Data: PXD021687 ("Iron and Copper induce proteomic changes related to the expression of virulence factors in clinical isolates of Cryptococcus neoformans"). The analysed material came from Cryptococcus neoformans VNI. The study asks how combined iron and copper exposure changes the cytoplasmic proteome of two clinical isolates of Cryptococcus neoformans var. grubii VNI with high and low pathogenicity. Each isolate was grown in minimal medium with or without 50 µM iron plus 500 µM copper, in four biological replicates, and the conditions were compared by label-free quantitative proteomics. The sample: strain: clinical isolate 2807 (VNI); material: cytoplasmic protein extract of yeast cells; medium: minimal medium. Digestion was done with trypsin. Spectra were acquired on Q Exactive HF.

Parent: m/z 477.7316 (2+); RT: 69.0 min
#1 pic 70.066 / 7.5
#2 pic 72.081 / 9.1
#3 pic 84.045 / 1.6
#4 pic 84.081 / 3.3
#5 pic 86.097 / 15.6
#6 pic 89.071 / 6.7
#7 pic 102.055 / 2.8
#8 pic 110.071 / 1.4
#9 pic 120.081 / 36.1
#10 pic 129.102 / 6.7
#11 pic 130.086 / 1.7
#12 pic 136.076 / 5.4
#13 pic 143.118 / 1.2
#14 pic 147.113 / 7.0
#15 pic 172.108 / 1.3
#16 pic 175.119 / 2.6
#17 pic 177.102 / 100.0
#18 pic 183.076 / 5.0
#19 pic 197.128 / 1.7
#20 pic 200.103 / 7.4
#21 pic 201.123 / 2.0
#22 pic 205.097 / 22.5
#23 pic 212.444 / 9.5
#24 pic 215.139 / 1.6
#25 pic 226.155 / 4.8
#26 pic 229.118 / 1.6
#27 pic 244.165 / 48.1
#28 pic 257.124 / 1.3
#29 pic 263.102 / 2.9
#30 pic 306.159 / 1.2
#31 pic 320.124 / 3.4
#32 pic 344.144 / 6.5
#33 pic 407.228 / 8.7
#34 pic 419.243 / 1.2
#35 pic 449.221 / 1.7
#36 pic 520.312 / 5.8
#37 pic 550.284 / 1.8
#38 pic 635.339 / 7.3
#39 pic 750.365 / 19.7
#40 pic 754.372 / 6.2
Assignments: y1 = 147.113; y2 = 244.165; y3 = 407.228; y4 = 520.312; y5 = 635.339; y6 = 750.365; y7^2 = 449.221; b2 = 205.097; b3 = 320.124; y1-H2O = 129.102; y1-NH3 = 130.086; y2-H2O = 226.155; a2 = 177.102; internal DL-CO = 201.123; internal DL = 229.118; internal FD = 263.102; internal DDL = 344.144; imm P = 70.066; imm K-NH3 = 84.081; imm L/I = 86.097; imm F = 120.081; imm Y = 136.076
Hits:
  GFDDLYPK (confidence 99%)
Modified residues: none
Elemental formula: C45H63N9O14
Calculated monoisotopic mass: 953.4494 Da
Error: -0.8 ppm
Matched intensity: 83%
Bond coverage: 7 of 7
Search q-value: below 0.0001
Source protein: Glycogen debranching enzyme (CNAG_04879, J9VS96)
Position in protein: 765-772